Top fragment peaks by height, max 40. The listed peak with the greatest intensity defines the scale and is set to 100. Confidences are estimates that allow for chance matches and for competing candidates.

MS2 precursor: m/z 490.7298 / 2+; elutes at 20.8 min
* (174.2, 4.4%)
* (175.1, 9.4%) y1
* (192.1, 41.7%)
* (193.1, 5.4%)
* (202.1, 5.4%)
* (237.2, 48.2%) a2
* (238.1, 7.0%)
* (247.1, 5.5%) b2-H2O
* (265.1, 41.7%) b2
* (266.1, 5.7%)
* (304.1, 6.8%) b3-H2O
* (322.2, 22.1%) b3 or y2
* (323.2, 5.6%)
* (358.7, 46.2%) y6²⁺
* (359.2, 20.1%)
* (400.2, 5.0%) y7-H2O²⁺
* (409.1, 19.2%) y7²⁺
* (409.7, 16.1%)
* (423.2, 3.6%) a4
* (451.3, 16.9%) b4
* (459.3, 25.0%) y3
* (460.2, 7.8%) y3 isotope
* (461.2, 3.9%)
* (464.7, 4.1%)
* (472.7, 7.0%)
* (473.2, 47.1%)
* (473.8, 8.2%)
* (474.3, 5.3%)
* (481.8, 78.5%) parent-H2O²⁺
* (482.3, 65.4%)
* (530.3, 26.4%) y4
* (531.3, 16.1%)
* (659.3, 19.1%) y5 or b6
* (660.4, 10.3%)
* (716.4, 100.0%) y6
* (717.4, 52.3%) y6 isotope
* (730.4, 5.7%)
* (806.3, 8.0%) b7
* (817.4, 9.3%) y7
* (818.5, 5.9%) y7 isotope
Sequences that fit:
  YTGEAHFR (secure)
PTMs: none
Error: -6.2 ppm
Matched intensity: 66%
Cleavages seen: 5 of 7
Protein: phosphopyruvate hydratase (AB1Y20_011702, A0AB34IJ96)
Residues: 435-442
Species: Prymnesium parvum
Observed mass: 979.445 Da
Residues the ladder does not order: G3-E4, H6-F7

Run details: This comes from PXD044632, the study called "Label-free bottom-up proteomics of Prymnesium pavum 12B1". Species sampled: Prymnesium parvum. The proteins were cleaved with trypsin. Spectra were recorded on Orbitrap Fusion using CID fragmentation. Expect fragment mass errors of up to 0.5 m/z.